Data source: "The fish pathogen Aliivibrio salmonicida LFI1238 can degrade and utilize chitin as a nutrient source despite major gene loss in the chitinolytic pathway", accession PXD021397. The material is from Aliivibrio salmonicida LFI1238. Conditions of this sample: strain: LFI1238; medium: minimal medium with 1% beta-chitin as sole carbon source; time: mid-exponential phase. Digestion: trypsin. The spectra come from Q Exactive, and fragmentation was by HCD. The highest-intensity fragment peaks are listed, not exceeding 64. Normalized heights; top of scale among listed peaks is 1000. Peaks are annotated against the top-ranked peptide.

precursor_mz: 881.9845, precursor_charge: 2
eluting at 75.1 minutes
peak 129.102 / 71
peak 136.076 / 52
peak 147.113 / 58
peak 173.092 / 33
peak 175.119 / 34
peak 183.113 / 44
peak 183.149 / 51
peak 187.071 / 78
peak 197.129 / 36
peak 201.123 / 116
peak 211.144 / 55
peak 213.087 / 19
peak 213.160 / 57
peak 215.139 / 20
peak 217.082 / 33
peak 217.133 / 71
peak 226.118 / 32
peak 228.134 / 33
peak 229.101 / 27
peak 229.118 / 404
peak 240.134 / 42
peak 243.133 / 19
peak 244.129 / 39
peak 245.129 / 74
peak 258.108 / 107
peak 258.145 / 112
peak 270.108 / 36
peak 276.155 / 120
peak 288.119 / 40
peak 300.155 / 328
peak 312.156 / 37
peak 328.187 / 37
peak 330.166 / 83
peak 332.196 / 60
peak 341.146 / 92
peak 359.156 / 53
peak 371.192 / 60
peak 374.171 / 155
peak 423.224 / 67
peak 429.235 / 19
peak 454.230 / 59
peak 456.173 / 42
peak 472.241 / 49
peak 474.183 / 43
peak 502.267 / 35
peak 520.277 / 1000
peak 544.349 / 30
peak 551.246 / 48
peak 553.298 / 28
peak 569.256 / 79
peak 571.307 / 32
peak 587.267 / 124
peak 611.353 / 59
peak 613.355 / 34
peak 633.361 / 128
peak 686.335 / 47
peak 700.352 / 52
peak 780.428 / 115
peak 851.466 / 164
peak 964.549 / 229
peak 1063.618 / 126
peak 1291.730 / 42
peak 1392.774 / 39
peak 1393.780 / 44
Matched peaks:
ion	m/z
y1 +K	147.113
y2 +E	276.155
y3 +F	423.224
y4 +P	520.277
y5 +L	633.361
y6 +F	780.428
y7 +A	851.466
y8 +L	964.549
y9 +V	1063.618
y11 +DL	1291.730
y12 +T	1392.774
b2 +ID	229.118
b3 +A	300.155
b4 +A	371.192
b5 +T	472.241
b6 +D	587.267
b7 +L	700.352
y1-H2O	129.102
y2-H2O	258.145
y4-H2O	502.267
b5-H2O	454.230
b6-H2O	569.256
a2	201.123
int(AT)	173.092
int(LP-CO)	183.149
int(DA)	187.071
int(LP)	211.144
int(LV)	213.160
int(TD)	217.082
int(PF-CO)	217.133
int(AAT-H2O)	226.118
int(AAT)	244.129
int(PF)	245.129
int(DAA)	258.108
int(ATD-H2O)	270.108
int(ATD)	288.119
int(TDL-H2O)	312.156
int(DLV)	328.187
int(TDL)	330.166
int(LAF)	332.196
int(DAAT)	359.156
int(PFE)	374.171
int(TDLV)	429.235
y12 M+1	1393.780
Putative peptide: IDAATDLVLAFLPFEK (high)
Modified residues: none
Share of listed intensity explained: 86%
Cleavages seen: 14 of 15
Protein match: Lipid-A-disaccharide synthase (lpxB, B6EJW7)
Species: Aliivibrio salmonicida
Measured neutral mass: 1761.954 Da
Order not fixed by the main ion series: I1-D2